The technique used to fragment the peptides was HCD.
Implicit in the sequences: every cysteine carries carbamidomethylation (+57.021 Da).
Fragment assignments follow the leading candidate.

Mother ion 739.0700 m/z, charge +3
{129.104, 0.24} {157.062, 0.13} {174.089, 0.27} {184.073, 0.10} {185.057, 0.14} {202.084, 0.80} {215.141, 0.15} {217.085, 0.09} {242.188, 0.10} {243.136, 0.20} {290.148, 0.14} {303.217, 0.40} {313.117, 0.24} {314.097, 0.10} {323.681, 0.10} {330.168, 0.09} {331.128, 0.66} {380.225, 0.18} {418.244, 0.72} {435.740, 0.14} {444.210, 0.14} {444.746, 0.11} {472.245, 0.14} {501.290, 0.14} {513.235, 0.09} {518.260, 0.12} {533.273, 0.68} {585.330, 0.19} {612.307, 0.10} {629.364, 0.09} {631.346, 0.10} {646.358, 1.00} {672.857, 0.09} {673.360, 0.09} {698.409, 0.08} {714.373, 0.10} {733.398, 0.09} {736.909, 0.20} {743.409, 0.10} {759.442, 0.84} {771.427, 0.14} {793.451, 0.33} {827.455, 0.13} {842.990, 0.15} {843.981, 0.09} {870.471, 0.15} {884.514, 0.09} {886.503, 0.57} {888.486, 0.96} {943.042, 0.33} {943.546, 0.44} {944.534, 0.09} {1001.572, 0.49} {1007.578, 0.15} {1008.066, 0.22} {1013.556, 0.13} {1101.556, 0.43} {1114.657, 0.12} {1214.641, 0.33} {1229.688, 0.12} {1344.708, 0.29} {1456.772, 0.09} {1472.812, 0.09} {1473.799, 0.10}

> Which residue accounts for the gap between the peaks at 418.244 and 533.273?
The gap comes to 115.029. The residue that fits is aspartate (D), residue mass 115.027.

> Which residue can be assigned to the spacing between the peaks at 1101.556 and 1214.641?
A difference of 113.085 is observed; it matches leucine or isoleucine (L/I), residue mass 113.084.

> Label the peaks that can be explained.
y2 +RK (303.217) | y3 +D (418.244) | y4 +D (533.273) | y5 +L (646.358) | y5²⁺ (323.681) | y6 +I (759.442) | y6²⁺ (380.225) | y7 +E (888.486) | y7²⁺ (444.746) | y8 +L (1001.572) | y8²⁺ (501.290) | y9 +I (1114.657) | y10 +D (1229.688) | y11 +D (1344.708) | y11²⁺ (672.857) | y12 +K (1472.812) | y12²⁺ (736.909) | y13²⁺ +L (793.451) | y14²⁺ +V (842.990) | y15²⁺ +S (886.503) | y16²⁺ +L (943.042) | b2 +NS (202.084) | b3 +E (331.128) | b4 +L (444.210) | b7 +SVL (743.409) | b10 +KDD (1101.556) | b11 +I (1214.641) | b13 +LE (1456.772) | y1-H2O (129.104) | y7-H2O (870.471) | y7-H2O²⁺ (435.740) | b2-H2O (184.073) | b2-NH3 (185.057) | b3-H2O (313.117) | b5-H2O (513.235) | b6-H2O (612.307) | a2 (174.089) | p-NH3³⁺ (733.398) | int. EL-CO (215.141) | int. SE (217.085) | int. LK (242.188) | int. EL (243.136) | int. SEL (330.168) | int. LKDD (472.245) | y11²⁺ isotope (673.360) | y16²⁺ isotope (943.546)

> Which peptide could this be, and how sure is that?
NSELSVLKDDILEILDDRK
Assignment confidence: confident, 99%

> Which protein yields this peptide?
Epidermal growth factor receptor kinase substrate 8 (EPS8, Q12929), residues 547 to 565.

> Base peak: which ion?
At m/z 646.358 the ion is y5, which denotes the last 5 residues (LDDRK), charge 1+.

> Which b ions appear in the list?
b2, b3, b4, b7, b10, b11 and b13.